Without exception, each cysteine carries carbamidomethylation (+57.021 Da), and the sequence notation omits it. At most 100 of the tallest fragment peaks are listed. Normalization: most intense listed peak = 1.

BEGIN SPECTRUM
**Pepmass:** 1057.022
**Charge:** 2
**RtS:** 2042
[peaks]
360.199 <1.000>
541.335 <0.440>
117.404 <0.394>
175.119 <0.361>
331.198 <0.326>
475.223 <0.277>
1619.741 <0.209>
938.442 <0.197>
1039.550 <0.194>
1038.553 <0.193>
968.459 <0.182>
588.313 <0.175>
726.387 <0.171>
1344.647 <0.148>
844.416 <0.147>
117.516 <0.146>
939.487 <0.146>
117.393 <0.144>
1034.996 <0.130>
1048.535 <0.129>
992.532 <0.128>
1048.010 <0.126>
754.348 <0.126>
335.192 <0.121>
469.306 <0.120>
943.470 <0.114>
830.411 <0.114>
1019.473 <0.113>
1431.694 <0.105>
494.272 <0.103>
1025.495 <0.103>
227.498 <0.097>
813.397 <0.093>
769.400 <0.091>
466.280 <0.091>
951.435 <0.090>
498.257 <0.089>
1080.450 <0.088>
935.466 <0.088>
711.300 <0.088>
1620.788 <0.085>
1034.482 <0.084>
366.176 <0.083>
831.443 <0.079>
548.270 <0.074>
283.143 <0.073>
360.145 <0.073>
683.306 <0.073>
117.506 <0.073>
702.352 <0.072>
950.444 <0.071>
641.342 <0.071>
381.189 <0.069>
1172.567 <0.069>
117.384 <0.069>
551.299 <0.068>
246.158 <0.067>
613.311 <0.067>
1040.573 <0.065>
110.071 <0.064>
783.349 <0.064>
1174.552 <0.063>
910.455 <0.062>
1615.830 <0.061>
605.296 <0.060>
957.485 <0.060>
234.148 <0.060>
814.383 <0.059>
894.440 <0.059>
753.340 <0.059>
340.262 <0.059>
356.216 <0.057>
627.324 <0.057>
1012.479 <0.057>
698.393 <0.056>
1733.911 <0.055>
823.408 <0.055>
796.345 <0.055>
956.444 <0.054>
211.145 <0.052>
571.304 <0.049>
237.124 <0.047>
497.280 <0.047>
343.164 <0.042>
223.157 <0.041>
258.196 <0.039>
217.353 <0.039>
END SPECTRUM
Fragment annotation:
* 234.148 = y2+ +SK
* 335.192 = y3+ +T
* 498.257 = y4+ +Y
* 702.352 = y6+ +GF
* 830.411 = y7+ +Q
* 1174.552 = y10+ +TQD
* 1344.647 = y12+ +GL
* 1619.741 = y14+ +FQ
* 935.466 = y16++ +HI
* 381.189 = b3+ +KDH
* 494.272 = b4+ +I
* 641.342 = b5+ +F
* 769.400 = b6+ +Q
* 627.324 = y5-H2O+
* 466.280 = a4+
* 1048.010 = parent-H2O++
* 110.071 = imm(H)
Peptide matches:
1) KDHIFQGLTQDQGFYTSK [99%]
PTMs: none
Molecular formula: C95H141N25O30
Monoisotopic mass: 2112.0276 Da
Share of listed intensity explained: 16%
Cleavages seen: 11 of 17
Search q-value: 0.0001
Organism: Bos taurus
Neutral mass: 2112.029 Da

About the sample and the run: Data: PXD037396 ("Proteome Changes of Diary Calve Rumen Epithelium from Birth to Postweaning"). Species sampled: Bos taurus. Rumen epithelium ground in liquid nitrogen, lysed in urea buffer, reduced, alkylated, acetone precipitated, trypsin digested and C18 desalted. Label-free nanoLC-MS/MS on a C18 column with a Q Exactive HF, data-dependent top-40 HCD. Sample conditions: strain: Holstein; material: rumen epithelium. The protein sample was treated with trypsin for digestion. The fragmentation method was HCD, and the measurements were made on Q Exactive HF.